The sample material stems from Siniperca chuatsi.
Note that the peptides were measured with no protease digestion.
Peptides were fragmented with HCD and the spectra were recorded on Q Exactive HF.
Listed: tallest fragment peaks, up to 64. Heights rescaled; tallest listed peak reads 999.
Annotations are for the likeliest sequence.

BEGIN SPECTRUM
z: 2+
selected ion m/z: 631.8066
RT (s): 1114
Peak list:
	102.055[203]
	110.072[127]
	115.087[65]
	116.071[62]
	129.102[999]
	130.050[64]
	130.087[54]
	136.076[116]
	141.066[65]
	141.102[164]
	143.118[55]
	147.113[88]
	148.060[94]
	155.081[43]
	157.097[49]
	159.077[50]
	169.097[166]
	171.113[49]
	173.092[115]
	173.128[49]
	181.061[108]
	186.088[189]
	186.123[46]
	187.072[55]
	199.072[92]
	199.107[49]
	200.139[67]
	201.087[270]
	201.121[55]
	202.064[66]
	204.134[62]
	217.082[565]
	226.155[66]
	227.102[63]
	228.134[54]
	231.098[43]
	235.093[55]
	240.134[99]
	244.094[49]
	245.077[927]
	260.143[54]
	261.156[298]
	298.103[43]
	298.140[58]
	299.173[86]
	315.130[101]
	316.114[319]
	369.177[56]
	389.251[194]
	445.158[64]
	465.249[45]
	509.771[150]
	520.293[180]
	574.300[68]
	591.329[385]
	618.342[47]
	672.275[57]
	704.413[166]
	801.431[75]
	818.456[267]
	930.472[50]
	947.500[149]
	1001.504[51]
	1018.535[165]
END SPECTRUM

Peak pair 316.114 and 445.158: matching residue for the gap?
With a residue mass of 129.043, glutamate (E) matches the gap of 129.044.

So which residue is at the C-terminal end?
Lysine (K)

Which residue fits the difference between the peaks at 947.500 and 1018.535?
Peak-to-peak difference 71.035; matches alanine (A), residue mass 71.037.

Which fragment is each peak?
147.11: y1
204.13: y2
261.16: y3
389.25: y4
520.29: y5
591.33: y6
704.41: y7
818.46: y8
947.50: y9
1018.54: y10
509.77: y10++
245.08: b2
316.11: b3
445.16: b4
129.10: y1-H2O
130.09: y1-NH3
186.12: y2-H2O
801.43: y8-NH3
930.47: y9-NH3
465.25: y9-H2O++
1001.50: y10-NH3
298.10: b3-H2O
217.08: a2
173.09: internal EA-CO
200.14: internal NL-CO
201.09: internal EA
228.13: internal NL
244.09: internal EN
260.14: internal MK
299.17: internal NLA
315.13: internal AEN
102.06: immonium E

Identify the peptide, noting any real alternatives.
1) DEAENLAMKGGK (confidence 99%)

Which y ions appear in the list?
y1, y2, y3, y4, y5, y6, y7, y8, y9 and y10.

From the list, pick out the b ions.
b2, b3 and b4.

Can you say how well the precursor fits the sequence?
Against the calculated m/z of 631.8059, the error is +1.1 ppm.

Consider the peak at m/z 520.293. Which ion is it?
The peak at m/z 520.293 comes from y5, that is, the last 5 residues (MKGGK), charge 1+.